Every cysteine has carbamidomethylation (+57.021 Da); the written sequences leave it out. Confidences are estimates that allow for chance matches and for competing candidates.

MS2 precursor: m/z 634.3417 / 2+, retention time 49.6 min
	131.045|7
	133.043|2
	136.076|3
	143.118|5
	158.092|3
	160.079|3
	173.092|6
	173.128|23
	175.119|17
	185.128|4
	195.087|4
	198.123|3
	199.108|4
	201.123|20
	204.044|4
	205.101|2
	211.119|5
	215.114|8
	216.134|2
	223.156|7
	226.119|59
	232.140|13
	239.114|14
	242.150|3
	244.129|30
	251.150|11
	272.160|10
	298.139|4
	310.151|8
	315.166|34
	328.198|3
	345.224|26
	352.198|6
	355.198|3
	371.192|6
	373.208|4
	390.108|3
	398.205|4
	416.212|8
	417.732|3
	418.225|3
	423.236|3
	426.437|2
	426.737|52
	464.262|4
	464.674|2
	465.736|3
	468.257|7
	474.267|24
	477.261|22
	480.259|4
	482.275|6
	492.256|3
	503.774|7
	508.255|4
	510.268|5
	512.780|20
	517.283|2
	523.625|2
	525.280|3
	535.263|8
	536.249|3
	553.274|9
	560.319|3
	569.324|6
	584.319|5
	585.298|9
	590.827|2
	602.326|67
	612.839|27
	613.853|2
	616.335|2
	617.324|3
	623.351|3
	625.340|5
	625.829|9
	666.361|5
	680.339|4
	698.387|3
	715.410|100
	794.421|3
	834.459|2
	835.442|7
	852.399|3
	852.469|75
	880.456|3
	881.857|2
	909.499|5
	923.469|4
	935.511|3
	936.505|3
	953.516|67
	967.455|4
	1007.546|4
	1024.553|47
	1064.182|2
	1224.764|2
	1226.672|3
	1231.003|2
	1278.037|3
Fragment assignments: [(175.119, "y(1) +R"), (232.140, "y(2) +G"), (345.224, "y(3) +L"), (474.267, "y(4) +E"), (602.326, "y(5) +Q"), (715.410, "y(6) +L"), (852.469, "y(7) +H"), (426.737, "y(7)^2"), (953.516, "y(8) +T"), (477.261, "y(8)^2"), (1024.553, "y(9) +A"), (512.780, "y(9)^2"), (569.324, "y(10)^2 +L"), (131.045, "b(1) +[Carbamyl]-S"), (244.129, "b(2) +L"), (315.166, "b(3) +A"), (416.212, "b(4) +T"), (553.274, "b(5) +H"), (666.361, "b(6) +L"), (794.421, "b(7) +Q"), (158.092, "y(1)-NH3"), (215.114, "y(2)-NH3"), (328.198, "y(3)-NH3"), (584.319, "y(5)-H2O"), (585.298, "y(5)-NH3"), (698.387, "y(6)-NH3"), (834.459, "y(7)-H2O"), (835.442, "y(7)-NH3"), (417.732, "y(7)-H2O^2"), (418.225, "y(7)-NH3^2"), (935.511, "y(8)-H2O"), (468.257, "y(8)-H2O^2"), (503.774, "y(9)-H2O^2"), (560.319, "y(10)-H2O^2"), (226.119, "b(2)-H2O"), (398.205, "b(4)-H2O"), (535.263, "b(5)-H2O"), (216.134, "a(2)"), (525.280, "a(5)"), (625.340, "p-H2O^2"), (625.829, "p-NH3^2"), (173.092, "AT internal"), (185.128, "LA internal"), (211.119, "TH-CO internal"), (223.156, "HL-CO internal"), (239.114, "TH internal"), (242.150, "LQ internal"), (251.150, "HL internal"), (310.151, "ATH internal"), (352.198, "THL internal"), (371.192, "LQE internal"), (423.236, "LATH internal"), (480.259, "THLQ internal"), (508.255, "HLQE internal")]
Best match: [Carbamyl]-SLATHLQELGR - 99%
PTMs: carbamylation on the N-terminus
Monoisotopic mass: 1266.6680 Da
Error: +0.6 ppm
Share of listed intensity explained: 81%
Measured neutral mass: 1266.669 Da
Residues whose order the peaks leave open: none

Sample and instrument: The sample analysed here came from Homo sapiens. Sample details: clinical group: histologically normal; time: adult; material: monocytes; extract: basic reversed-phase peptide fractionation; method: basic reversed-phase fractionation, LTQ Orbitrap Elite; fraction: 14. MS/MS fragmentation: HCD.